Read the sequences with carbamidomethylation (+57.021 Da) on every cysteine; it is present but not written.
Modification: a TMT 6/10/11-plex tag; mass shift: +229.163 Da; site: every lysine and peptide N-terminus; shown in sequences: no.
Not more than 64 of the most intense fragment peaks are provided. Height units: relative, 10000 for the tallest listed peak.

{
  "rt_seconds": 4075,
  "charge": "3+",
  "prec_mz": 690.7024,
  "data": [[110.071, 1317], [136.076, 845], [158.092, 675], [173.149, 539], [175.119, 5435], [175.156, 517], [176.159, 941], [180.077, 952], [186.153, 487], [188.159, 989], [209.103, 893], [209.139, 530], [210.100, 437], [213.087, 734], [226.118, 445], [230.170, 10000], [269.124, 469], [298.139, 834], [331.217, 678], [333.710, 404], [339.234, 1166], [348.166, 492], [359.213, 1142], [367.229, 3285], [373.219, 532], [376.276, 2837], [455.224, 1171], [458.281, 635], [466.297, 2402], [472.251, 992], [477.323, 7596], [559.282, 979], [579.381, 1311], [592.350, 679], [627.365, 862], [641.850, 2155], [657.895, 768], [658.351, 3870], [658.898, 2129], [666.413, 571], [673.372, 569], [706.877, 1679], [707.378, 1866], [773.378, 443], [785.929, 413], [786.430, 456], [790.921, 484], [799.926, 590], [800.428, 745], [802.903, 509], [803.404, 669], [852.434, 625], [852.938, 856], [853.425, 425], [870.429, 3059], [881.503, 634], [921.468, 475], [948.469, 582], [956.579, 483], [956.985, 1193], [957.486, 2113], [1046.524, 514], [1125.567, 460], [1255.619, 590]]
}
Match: HVLSSQYRPDVSPAER
Reliability: 99%
Other contenders: -
Chemical formula: C87[13C]4H145N26[15N]O28 | Bond coverage: 11 of 15 | Stretches of unproven order: S5-Q6, Y7-R8, P13-E15
Matched peaks:
- y1, 175.119
- y4, 472.251
- y5, 559.282
- y6, 658.351
- y7, 773.378
- y8, 870.429
- y14^2+, 802.903
- y15^2+, 852.434
- b1, 367.229
- b2, 466.297
- b3, 579.381
- b4, 666.413
- b4^2+, 333.710
- b6, 881.503
- b10^2+, 706.877
- b12^2+, 799.926
- y1-NH3, 158.092
- y4-NH3, 455.224
- b12-H2O^2+, 790.921
- a1, 339.234
- int(PAE), 298.139
- immonium H, 110.071
- immonium Y, 136.076
- whole tag, 230.170
- b10^2+ iso1, 707.378
- b12^2+ iso1, 800.428
- y14^2+ iso1, 803.404
- y15^2+ iso1, 852.938

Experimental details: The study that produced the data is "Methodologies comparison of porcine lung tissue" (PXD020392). The sample comes from Sus scrofa domesticus. Conditions of this sample: material: lung tissue; tmt mix: control and hydrogen sulfide inhalation lung samples; fraction: fraction 4. The peptides come from proteins digested with trypsin. Recorded with HCD fragmentation (instrument: Orbitrap Fusion Lumos).